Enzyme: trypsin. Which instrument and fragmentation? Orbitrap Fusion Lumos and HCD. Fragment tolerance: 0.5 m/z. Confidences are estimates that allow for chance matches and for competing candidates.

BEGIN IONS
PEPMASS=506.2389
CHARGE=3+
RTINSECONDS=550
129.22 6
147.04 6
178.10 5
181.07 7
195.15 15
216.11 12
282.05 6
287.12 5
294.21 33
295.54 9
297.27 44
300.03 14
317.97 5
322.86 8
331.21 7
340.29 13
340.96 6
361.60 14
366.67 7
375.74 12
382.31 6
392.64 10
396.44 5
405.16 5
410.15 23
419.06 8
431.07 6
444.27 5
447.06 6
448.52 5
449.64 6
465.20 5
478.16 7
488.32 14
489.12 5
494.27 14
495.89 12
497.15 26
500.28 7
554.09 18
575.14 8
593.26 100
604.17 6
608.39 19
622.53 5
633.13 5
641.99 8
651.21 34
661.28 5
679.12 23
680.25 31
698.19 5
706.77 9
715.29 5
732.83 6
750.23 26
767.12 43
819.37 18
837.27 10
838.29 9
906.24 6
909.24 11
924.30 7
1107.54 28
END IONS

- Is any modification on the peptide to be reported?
  Modifications to report: none.

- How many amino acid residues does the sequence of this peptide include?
  A total of 15 residues.

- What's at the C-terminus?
  Lysine, written K.

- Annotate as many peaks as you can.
  y5 at 593.26; y5(2+) at 297.27; y7 at 767.12; y13(2+) at 651.21; y2 at 294.21; y6 at 680.25; y11 at 1107.54; b8 at 750.23; b7 at 679.12; b4 at 410.15; b6 at 608.39; b9-H2O at 819.37; y11(2+) at 554.09; b7(2+) at 340.29; b8(2+) at 375.74; b2 at 216.11; y9 at 909.24; b9 at 837.27; b9(2+) at 419.06; y5-H2O at 575.14; b10 at 924.30; y4-H2O at 478.16; b8-H2O(2+) at 366.67; y1 at 147.04; b7-H2O at 661.28; y14(2+) at 715.29

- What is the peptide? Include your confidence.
  1) SQGHPTAASSPSDFK - 0.99

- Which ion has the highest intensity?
  The signal at m/z 593.26 corresponds to y5, namely the last 5 residues (PSDFK), charge 1+.

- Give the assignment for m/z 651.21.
  The ion y13(2+) accounts for m/z 651.21: the last 13 residues (GHPTAASSPSDFK), charge 2+.

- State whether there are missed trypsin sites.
  Missed cleavages: none.